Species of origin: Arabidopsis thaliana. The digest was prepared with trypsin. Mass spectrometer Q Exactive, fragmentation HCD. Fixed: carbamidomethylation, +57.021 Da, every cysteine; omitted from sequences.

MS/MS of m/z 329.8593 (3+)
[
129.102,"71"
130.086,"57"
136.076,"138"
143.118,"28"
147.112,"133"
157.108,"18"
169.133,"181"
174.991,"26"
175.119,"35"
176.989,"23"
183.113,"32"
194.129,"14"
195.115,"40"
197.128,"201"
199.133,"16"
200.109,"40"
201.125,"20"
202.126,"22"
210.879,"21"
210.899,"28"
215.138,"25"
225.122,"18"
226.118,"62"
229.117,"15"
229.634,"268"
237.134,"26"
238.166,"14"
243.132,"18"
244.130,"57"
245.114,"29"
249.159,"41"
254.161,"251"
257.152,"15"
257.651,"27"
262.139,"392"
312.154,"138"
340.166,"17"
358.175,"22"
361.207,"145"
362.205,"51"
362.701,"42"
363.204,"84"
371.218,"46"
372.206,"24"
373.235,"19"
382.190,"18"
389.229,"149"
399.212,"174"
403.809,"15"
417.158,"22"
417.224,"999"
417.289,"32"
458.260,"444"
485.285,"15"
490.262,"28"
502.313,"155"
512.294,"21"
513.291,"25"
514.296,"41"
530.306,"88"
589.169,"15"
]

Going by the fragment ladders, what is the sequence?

The precursor at m/z 329.8593 with charge 3+ has a neutral mass of 986.556 Da.

The y series is read from the C-terminus and starts from water plus a proton (19.018):
y1 147.112: +128.094 = K
y2 262.139: +115.027 = D
y3 361.207: +99.068 = V
y4 458.260: +97.053 = P
Last y ion to whole peptide (MH+): 529.30 = an unresolved gap

Reading from the N-terminal end, the b series starts at a proton (1.007):
b2 254.161: +253.154 = a gap (could be P + R, in either order)
b3 417.224: +163.063 = Y
b4 530.306: +113.082 = L/I

That gives [253.154 Da]YLPVDK; these steps do not settle the rest. Mass does not tell L from I, so L stands for either.

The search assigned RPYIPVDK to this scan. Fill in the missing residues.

RP accounts for the 253.154 gap (calc. 253.154).
The whole peptide comes to 986.555 Da, against 986.556 measured.

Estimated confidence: 0.99
Assignments: 129.10 -> y(1)-H2O; 130.09 -> y(1)-NH3; 136.08 -> immonium Y; 147.11 -> y(1); 169.13 -> internal PV-CO; 197.13 -> internal PV; 200.11 -> b(3)-H2O(2+); 229.63 -> y(4)(2+); 237.13 -> b(2)-NH3; 244.13 -> y(2)-H2O; 245.11 -> y(2)-NH3; 254.16 -> b(2); 262.14 -> y(2); 312.15 -> internal PVD; 361.21 -> y(3); 389.23 -> a(3); 399.21 -> b(3)-H2O; 417.22 -> b(3); 458.26 -> y(4); 502.31 -> a(4); 512.29 -> b(4)-H2O; 530.31 -> b(4)